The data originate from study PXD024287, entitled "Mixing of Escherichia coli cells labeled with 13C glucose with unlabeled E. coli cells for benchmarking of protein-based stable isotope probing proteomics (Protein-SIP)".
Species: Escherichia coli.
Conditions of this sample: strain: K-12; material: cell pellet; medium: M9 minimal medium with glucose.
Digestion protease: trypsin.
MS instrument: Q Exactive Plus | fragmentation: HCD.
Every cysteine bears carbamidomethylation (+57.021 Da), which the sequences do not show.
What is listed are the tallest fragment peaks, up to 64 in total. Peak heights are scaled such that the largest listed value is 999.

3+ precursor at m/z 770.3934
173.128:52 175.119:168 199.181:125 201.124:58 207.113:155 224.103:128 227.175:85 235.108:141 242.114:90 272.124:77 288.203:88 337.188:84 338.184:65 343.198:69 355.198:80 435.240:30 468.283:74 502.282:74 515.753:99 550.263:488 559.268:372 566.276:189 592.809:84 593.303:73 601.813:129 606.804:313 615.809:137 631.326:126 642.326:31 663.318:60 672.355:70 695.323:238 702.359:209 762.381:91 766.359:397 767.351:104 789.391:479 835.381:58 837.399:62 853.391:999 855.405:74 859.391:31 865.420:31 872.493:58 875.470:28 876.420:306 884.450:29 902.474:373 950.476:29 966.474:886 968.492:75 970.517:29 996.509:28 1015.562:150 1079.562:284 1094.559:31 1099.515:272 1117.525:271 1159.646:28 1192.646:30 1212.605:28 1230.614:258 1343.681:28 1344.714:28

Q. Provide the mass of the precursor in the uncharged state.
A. The expression (m/z − 1.00728) × 3 evaluates to 2308.158 Da.

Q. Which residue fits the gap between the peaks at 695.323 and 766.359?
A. The gap equals 71.036 and corresponds to alanine (A), which has a residue mass of 71.037.

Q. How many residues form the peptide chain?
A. The peptide is 21 residues long.

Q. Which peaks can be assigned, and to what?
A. 175.119 -> y1 +R; 288.203 -> y2 +L; 435.240 -> y3 +M[Oxidation]; 566.276 -> y4 +M; 695.323 -> y5 +E; 766.359 -> y6 +A; 853.391 -> y7 +S; 966.474 -> y8 +L; 1079.562 -> y9 +I; 1192.646 -> y10 +I; 235.108 -> b2 +YA; 663.318 -> b6; 762.381 -> b7 +V; 876.420 -> b8 +N; 515.753 -> b10²⁺ +PG; 1117.525 -> b11 +S; 559.268 -> b11²⁺; 1230.614 -> b12 +I; 615.809 -> b12²⁺; 1343.681 -> b13 +I; 672.355 -> b13²⁺; 502.282 -> y4-CH4SO; 631.326 -> y5-CH4SO; 702.359 -> y6-CH4SO; 789.391 -> y7-CH4SO; 835.381 -> y7-H2O; 902.474 -> y8-CH4SO; 1015.562 -> y9-CH4SO; 859.391 -> b8-NH3; 1099.515 -> b11-H2O; 550.263 -> b11-H2O²⁺; 1212.605 -> b12-H2O; 606.804 -> b12-H2O²⁺; 207.113 -> a2; 173.128 -> int(SI-CO); 199.181 -> int(II-CO); 201.124 -> int(SI); 224.103 -> int(PGS-H2O); 227.175 -> int(II); 242.114 -> int(PGS); 343.198 -> int(DKV); 355.198 -> int(PGSI); 468.283 -> int(PGSII)

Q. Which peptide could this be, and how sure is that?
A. YAGQDKVNPGSIILSAEMM[Oxidation]LR (90%) or YAGQDKVNPGSIILSAEM[Oxidation]MLR (10%)
The peaks do not settle the modification site.

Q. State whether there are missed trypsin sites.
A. 1: after K6.

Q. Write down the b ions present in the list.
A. b2, b6, b7, b8, b10, b11, b12 and b13.

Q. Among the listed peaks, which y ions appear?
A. y1, y2, y3, y4, y5, y6, y7, y8, y9 and y10.

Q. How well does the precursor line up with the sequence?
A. +1.2 ppm, based on a calculated m/z of 770.3925.